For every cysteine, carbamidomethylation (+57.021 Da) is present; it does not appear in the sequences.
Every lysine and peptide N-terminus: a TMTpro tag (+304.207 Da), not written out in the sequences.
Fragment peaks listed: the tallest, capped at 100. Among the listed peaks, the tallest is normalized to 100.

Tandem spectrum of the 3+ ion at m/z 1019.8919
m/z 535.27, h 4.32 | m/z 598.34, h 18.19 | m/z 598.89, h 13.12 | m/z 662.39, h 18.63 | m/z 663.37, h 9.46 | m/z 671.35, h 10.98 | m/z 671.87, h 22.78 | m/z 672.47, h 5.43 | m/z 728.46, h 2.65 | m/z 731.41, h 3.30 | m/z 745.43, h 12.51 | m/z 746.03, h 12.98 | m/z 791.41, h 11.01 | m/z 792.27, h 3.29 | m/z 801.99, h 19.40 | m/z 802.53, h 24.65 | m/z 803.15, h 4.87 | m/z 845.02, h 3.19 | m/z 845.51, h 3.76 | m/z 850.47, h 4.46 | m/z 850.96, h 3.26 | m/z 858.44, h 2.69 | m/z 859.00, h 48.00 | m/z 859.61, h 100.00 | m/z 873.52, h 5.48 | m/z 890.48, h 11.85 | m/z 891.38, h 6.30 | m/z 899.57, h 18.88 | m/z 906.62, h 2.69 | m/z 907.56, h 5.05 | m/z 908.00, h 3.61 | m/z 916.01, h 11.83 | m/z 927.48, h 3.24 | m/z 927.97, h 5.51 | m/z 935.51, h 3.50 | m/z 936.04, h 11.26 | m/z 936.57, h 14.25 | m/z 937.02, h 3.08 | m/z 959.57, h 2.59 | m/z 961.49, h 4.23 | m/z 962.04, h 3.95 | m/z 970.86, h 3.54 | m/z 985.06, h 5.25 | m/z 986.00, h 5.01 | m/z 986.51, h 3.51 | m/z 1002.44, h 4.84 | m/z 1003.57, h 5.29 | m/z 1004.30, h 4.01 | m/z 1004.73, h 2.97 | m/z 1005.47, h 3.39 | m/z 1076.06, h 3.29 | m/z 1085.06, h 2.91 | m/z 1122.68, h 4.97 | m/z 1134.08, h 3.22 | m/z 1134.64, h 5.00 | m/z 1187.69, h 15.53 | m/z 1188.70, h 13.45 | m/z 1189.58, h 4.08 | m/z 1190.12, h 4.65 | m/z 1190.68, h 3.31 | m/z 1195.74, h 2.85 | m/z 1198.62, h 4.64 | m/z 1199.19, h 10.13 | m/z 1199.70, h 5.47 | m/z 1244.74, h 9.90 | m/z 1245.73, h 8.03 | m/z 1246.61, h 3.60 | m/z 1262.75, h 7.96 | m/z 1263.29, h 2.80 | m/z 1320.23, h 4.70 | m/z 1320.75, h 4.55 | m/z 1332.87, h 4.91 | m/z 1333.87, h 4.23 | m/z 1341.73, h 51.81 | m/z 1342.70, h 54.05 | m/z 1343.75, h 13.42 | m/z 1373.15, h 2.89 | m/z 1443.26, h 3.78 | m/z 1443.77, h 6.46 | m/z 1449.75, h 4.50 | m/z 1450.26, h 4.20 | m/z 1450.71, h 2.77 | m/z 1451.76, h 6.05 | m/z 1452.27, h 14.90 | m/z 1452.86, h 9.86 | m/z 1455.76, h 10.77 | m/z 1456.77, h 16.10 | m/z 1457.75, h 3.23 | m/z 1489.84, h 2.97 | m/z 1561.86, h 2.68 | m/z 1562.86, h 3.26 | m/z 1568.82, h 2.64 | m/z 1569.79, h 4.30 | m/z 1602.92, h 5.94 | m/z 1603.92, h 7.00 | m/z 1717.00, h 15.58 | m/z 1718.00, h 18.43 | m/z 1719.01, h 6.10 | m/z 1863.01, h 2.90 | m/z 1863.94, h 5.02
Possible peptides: {"DDKLDFFLNPGPSLVEPAFATR": 0.99}
Modified residues: only the fixed ones | Theoretical neutral mass: 3056.6468 Da | Precursor mass error: +2.3 ppm | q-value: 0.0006 | Species: Streptomyces formicae
Fragment ions: 662.39 (y6), 791.41 (y7), 890.48 (y8), 1003.57 (y9), 1187.69 (y11), 1244.74 (y12), 1341.73 (y13), 671.35 (y13 2+), 1455.76 (y14), 728.46 (y14 2+), 1568.82 (y15), 858.44 (y16 2+), 1863.01 (y17), 535.27 (b2), 1195.74 (b5), 598.34 (b5 2+), 1342.70 (b6), 1489.84 (b7), 745.43 (b7 2+), 1602.92 (b8), 801.99 (b8 2+), 1717.00 (b9), 907.56 (b10 2+), 936.04 (b11 2+), 1198.62 (b16 2+), 986.51 (y9-NH3), 663.37 (y6 isotope), 792.27 (y7 isotope), 891.38 (y8 isotope), 1188.70 (y11 isotope), 1245.73 (y12 isotope), 1343.75 (b6 isotope), 1603.92 (b8 isotope), 1718.00 (b9 isotope)

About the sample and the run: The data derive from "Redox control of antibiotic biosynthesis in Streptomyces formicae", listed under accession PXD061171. The sample was obtained from Streptomyces formicae. The sample: material: whole-cell biomass; medium: SFM agar; time: 5 days growth. The digestion used trypsin. Fragment spectra were generated by CID and measured on Orbitrap Eclipse. Low-resolution MS/MS; allow 0.5 m/z on fragment masses.